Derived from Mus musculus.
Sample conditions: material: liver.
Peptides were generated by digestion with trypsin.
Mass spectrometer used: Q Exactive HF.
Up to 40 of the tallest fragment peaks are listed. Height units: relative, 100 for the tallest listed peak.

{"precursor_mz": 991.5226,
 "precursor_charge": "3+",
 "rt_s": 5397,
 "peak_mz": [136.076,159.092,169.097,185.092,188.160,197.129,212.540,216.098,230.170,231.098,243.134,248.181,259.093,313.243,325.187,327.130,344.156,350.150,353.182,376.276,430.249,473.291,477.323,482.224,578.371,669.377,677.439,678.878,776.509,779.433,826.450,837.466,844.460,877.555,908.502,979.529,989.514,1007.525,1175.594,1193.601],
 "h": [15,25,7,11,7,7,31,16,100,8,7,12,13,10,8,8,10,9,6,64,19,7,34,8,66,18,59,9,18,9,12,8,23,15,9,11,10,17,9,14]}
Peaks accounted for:
m/z 136.076: imm(Y)
m/z 159.092: imm(W)
m/z 216.098: int. SQ
m/z 230.170: whole tag
m/z 231.098: a2
m/z 243.134: int. EL
m/z 259.093: b2
m/z 344.156: int. SQQ
m/z 350.150: int. YW
m/z 376.276: y1
m/z 473.291: int. DK[+229.1629]
m/z 477.323: y2
m/z 578.371: y3
m/z 677.439: y4
m/z 776.509: y5
m/z 826.450: b5-H2O
m/z 844.460: b5
m/z 877.555: y6
m/z 979.529: a6
m/z 989.514: b6-H2O
m/z 1007.525: b6
m/z 1175.594: b7-H2O
m/z 1193.601: b7
ID: EELDK[+229.1629]YWSQQIEESTTVVTTK[+229.1629]
Posterior probability: 0.99
Modified residues: a TMT 6/10/11-plex tag on K5 and a TMT 6/10/11-plex tag on K21
Formula: C126[13C]8H212N28[15N]2O45
Share of listed intensity explained: 75%
Bonds covered: 10 of 20
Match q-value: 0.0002
Precursor neutral mass: 2971.546 Da
Stretches of unproven order: L3-K5, S8-T15